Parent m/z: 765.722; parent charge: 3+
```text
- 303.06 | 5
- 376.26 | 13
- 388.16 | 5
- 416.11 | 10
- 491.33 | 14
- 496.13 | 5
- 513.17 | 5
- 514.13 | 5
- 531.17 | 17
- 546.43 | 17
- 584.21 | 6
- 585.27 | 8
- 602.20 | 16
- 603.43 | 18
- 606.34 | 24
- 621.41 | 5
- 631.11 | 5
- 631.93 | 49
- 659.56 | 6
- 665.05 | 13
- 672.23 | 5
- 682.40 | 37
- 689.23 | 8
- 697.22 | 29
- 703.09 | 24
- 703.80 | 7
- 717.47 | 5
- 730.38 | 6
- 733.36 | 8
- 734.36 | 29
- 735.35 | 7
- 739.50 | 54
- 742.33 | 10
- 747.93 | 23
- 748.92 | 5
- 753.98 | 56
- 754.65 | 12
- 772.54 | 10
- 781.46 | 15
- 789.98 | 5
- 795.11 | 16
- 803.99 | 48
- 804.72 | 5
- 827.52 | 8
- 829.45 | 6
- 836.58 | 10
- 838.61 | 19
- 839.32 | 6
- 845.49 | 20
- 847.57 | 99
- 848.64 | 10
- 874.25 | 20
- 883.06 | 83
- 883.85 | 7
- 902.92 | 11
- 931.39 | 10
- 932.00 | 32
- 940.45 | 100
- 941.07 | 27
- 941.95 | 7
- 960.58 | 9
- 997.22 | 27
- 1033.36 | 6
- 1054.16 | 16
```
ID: STNLDASENTGNK(+229.16)QDDK(+229.16)
Confidence: confident, 99%
Formula: C87[13C]8H157N25[15N]2O38
Monoisotopic mass: 2294.1392 Da
Intensity explained: 71%
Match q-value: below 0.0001
Protein: Protein ELYS (AHCTF1, Q8WYP5)
Location: 1908-1924
Interpreted peaks: {"303.06": "b3", "376.26": "y1", "388.16": "a4", "416.11": "b4", "491.33": "y2", "513.17": "b5-18", "531.17": "b5", "546.43": "y5^2", "584.21": "b6-18", "585.27": "b6-17", "602.20": "b6", "603.43": "y6^2", "606.34": "y3", "631.93": "y7^2", "665.05": "y14^3", "672.23": "b7-17", "682.40": "y8^2", "689.23": "b7", "703.09": "y15^3", "730.38": "y9-18^2", "734.36": "y4", "735.35": "y4 13C", "739.50": "y9^2", "772.54": "b13-18^2", "781.46": "b13^2", "803.99": "y10^2", "836.58": "b14-18^2", "845.49": "b14^2", "847.57": "y11^2", "883.06": "y12^2", "902.92": "b15^2", "931.39": "y13-18^2", "940.45": "y13^2", "960.58": "b16^2", "997.22": "y14^2", "1033.36": "b10", "1054.16": "y15^2"}

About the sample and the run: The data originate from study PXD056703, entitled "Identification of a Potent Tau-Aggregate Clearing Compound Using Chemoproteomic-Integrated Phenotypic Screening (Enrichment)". The sample derives from Homo sapiens. Experimental condition: strain: SH-SY5Y; material: cell lysate; extract: streptavidin enrichment of probe-labelled proteins. Digested with trypsin. Measured on Orbitrap Fusion Lumos (CID). Fragment masses are of low resolution, good to about 0.5 m/z.